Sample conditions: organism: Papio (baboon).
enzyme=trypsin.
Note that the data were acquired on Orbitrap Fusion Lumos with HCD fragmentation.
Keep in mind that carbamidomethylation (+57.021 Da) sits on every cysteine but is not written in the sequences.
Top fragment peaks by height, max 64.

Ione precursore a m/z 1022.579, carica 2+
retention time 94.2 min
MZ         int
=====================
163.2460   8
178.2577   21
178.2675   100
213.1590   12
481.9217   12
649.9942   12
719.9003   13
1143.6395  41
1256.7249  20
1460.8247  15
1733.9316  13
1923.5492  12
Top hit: VLVGGGTGFIGTALSQLLNAR
Chance of being right: 60%
Other contenders: none of these (40%)
Fragment annotation:
213.1590  b(2)
1143.6395  y(11)
1256.7249  y(12)
1460.8247  y(14)